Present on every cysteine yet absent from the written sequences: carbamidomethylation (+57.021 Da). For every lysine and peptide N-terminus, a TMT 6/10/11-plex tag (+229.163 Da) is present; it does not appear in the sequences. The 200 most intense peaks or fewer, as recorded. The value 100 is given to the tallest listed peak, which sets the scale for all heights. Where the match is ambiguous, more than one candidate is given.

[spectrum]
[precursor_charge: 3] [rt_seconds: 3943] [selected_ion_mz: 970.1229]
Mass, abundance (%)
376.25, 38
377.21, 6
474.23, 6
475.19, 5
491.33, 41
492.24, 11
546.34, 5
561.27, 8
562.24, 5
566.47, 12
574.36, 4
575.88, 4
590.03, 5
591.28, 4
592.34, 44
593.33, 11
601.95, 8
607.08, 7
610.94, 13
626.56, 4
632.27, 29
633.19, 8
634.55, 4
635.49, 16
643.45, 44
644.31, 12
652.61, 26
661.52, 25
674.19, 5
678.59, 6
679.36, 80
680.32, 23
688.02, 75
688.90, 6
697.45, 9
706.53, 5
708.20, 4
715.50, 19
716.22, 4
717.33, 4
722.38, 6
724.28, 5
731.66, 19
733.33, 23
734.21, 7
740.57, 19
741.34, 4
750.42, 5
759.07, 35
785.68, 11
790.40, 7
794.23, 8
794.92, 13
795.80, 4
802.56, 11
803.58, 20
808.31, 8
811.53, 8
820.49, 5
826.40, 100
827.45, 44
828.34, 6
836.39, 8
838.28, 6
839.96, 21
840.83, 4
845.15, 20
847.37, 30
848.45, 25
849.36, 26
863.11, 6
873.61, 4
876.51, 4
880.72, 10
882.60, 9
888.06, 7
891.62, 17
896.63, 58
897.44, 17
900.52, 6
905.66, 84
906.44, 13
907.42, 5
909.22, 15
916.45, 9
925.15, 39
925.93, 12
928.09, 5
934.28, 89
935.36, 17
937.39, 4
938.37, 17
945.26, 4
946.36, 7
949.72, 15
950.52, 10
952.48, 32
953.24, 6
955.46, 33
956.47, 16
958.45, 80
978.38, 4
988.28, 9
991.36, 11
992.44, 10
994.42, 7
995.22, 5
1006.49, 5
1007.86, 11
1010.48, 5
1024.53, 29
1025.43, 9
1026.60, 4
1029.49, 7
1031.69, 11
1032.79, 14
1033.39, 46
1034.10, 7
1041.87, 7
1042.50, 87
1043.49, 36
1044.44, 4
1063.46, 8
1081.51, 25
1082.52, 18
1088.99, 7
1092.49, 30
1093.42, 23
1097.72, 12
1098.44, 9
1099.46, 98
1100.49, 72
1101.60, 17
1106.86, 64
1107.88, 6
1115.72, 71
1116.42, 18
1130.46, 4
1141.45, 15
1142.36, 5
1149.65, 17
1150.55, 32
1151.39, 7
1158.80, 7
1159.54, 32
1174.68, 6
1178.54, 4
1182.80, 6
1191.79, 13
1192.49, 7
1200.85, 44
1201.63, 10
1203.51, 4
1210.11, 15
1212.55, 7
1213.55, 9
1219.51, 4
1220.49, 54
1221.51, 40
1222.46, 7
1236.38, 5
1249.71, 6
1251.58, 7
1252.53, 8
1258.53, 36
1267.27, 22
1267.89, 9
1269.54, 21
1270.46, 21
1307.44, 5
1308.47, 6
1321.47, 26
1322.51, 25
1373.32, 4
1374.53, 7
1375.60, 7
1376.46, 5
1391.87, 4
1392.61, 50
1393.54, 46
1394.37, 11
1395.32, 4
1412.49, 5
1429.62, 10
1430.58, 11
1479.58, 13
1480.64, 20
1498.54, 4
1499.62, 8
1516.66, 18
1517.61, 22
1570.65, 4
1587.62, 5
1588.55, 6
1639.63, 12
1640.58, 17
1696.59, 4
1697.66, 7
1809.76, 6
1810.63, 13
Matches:
- DESATNSGTGATASCGLGSEFSTDK - high
PTMs: only the fixed ones; Monoisotopic mass: 2907.3446 Da; Precursor error: +0.8 ppm; Matched intensity: 56%; Cleavages seen: 22 of 24; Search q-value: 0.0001; From protein: G patch domain-containing protein 8 (GPATCH8, Q9UKJ3); Residues: 233-257; Organism: Homo sapiens; Neutral mass: 2907.347 Da
Labelled peaks:
- 826.40: y5
- 1099.46: y8
- 934.28: b18²⁺ or b7
- 1042.50: y7
- 905.66: b17²⁺
- 679.36: y4
- 688.02: b13-H2O²⁺
- 1100.49: y8 isotope
- 1115.72: b21²⁺
- 896.63: b17-H2O²⁺
- 1220.49: b11
- 1392.61: b13
- 1393.54: b13 isotope
- 592.34: y3
- 827.45: y5 isotope
- 491.33: y2
- 1221.51: b11 isotope
- 925.15: b18-H2O²⁺
- 376.25: y1
- 1043.49: y7 isotope
- 759.07: y12²⁺
- 955.46: y6
- 1092.49: b9
- 847.37: b6
- 1024.53: y7-H2O
- 632.27: b4
- 849.36: b16²⁺
- 1081.51: y8-H2O
- 661.52: b12²⁺
- 1093.42: b9 isotope
- 733.33: b5
- 680.32: y4 isotope
- 1267.27: b24²⁺
- 839.96: b16-H2O²⁺
- 1269.54: y10
- 845.15: y14²⁺
- 740.57: b14²⁺
- 715.50: y11²⁺
- 1516.66: y12
- 956.47: y6 isotope
- 635.49: y10²⁺
- 909.22: y16²⁺
- 1479.58: b14
- 1639.63: b15
- 593.33: y3 isotope
- 1031.69: y19²⁺
- 492.24: y2 isotope
- 991.36: b8
- 880.72: y15²⁺
- 1429.62: y11
- 988.28: y18²⁺
- 633.19: b4 isotope
- 794.23: y13²⁺
- 1499.62: y12-NH3
- 561.27: b3
- 1251.58: y10-H2O
- 734.21: b5 isotope
- 1212.55: y9
- 377.21: y1 isotope
- 1809.76: b17
- 1174.68: y22²⁺
- 1203.51: b11-NH3
- 574.36: y3-H2O

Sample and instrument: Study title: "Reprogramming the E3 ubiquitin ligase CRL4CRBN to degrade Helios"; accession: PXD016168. The sample was prepared from Homo sapiens. Sample details: run type: fraction series; strain: Jurkat; material: cells; health: T-cell acute lymphoblastic leukemia cell line; time: 4 hours; tmt channels: vehicle (DMSO) x3, ALV1 1 µM, ALV2 1 µM; fraction: 6. Cleaved with trypsin. Spectra were recorded on Orbitrap Fusion Lumos using CID fragmentation. Expect fragment mass errors of up to 0.5 m/z.